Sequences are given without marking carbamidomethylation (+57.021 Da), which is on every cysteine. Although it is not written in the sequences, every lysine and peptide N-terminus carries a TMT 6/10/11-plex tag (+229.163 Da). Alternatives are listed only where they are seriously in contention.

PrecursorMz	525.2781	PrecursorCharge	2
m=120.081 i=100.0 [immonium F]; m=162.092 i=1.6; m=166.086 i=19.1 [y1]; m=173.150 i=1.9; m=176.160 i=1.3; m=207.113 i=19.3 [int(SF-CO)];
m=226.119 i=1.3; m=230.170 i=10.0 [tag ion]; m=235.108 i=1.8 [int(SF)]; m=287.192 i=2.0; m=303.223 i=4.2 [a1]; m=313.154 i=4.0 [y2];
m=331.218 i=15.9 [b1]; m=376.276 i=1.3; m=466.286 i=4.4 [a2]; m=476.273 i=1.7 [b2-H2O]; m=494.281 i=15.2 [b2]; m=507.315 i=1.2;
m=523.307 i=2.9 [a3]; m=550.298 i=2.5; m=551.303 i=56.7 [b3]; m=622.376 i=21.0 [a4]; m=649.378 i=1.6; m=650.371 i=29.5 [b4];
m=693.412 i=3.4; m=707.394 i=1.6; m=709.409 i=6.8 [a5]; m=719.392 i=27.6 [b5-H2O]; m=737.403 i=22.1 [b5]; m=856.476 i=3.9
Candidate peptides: {"TYGVSFF": 0.99}
PTMs: only the fixed ones; Formula: C49[13C]4H73N8[15N]O13; Monoisotopic mass: 1048.5432 Da; Share of listed intensity explained: 94%; Precursor neutral mass: 1048.542 Da

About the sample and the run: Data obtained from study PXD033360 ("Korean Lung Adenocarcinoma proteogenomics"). Taxonomy: Homo sapiens. The sample: material: lung tissue; clinical group: never-smoker lung adenocarcinoma without EGFR or ALK alteration; extract: tryptic peptides, high-pH reversed-phase fraction, global proteome; fraction: 14. Proteolysis was carried out with trypsin. Precursors were fragmented using HCD; instrument: Q Exactive.